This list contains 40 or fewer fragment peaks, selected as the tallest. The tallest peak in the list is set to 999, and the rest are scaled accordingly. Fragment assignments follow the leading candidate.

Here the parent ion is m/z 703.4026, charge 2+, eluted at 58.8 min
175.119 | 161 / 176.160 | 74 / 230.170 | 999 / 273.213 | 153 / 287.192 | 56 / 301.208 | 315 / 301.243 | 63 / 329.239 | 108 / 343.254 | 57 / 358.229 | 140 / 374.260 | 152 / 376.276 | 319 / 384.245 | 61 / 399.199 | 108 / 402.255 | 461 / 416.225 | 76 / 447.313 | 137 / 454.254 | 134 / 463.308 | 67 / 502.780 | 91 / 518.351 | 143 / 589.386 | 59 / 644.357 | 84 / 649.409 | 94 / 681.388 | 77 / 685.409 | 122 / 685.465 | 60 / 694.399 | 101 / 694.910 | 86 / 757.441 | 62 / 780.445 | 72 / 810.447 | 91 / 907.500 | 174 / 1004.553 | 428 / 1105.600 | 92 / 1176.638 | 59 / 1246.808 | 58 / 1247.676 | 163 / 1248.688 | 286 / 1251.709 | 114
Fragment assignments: y1 = 175.119 | intact tag = 230.170 | a1 = 273.213 | b1 = 301.208 | a2 = 374.260 | b2-18 = 384.245 | y4-17 = 399.199 | b2 = 402.255 | y4 = 416.225 | y9^2 = 454.254 | y10^2 = 502.780 | precursor-18^2 = 694.399 | precursor-18^2 isotope = 694.910 | b6 = 780.445 | y8 = 810.447 | y9 = 907.500 | y10 = 1004.553 | y11 = 1105.600
Peptide: [+229.1629]-ATPPPSPLPSGR
Chance of being right: 99%
Next best: none in contention
PTMs: a TMT 6/10/11-plex tag on the N-terminus | Calculated monoisotopic mass: 1404.7928 Da | Precursor mass error: -1.5 ppm | Bonds covered: 7 of 11 | From protein: Uncharacterized protein (Synpcc7942_2002, Q31LN7)

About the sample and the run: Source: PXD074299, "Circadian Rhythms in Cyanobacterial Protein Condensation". Taxon: Synechococcus elongatus PCC 7942 = FACHB-805. Sample conditions: strain: PCC 7942; time: dusk; extract: insoluble pellet fraction. Digestion enzyme: trypsin. Fragmentation: HCD; instrument: Orbitrap Fusion Lumos.